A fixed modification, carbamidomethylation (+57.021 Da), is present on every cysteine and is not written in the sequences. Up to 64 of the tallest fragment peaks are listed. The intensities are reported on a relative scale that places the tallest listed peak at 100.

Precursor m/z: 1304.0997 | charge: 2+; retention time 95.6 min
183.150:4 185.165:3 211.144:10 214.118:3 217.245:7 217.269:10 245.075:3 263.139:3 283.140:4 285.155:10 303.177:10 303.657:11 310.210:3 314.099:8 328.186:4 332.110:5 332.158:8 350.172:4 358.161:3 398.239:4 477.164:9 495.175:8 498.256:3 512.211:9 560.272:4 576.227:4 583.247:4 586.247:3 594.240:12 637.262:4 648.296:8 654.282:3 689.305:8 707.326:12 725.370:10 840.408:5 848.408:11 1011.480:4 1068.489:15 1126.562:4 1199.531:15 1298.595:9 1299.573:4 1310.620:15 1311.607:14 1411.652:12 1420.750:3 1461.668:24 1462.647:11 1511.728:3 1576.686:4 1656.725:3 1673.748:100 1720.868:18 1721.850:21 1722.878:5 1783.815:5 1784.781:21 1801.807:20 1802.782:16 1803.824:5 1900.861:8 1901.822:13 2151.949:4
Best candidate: VIDESYVQPDYVMGYSLSEEQR (secure, 99%)
Modified residues: none
Calculated mass: 2606.1846 Da
Explained intensity: 54%
Bond coverage: 13 of 21
Order taken from the database: V1-D3, E4-Y6, S16-L17, S18-E20, Q21-R22
Marked peaks: 1673.748 [y14] | 1461.668 [y12] | 1784.781 [y15-NH3] | 1801.807 [y15] | 1199.531 [y10] | 1068.489 [y9] | 707.326 [b6] | 848.408 [y7] | 303.177 [y2] | 1298.595 [y11] | 1900.861 [y16] | 689.305 [b6-H2O] | 314.099 [internal DES-H2O] | 495.175 [internal DESY] | 648.296 [y5] | 332.158 [internal SYV-H2O] | 1783.815 [y15-H2O] | 332.110 [internal DES] | 350.172 [internal SYV] | 1576.686 [y13] | 328.186 [b3] | 1011.480 [y8] | 1656.725 [y14-NH3] | 358.161 [internal IDE] | 263.139 [internal YV] | 245.075 [internal DE] | 185.165 [a2]

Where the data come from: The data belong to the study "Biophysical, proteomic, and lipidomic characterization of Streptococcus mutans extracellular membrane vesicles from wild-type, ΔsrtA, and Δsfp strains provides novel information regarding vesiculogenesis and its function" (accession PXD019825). The biological source of the sample is Streptococcus mutans serotype C. Sample conditions: material: cytoplasmic membrane; medium: Terleckyj defined medium; genotype: wild type. Enzymatic digestion was performed using trypsin. MS instrument: Q Exactive HF.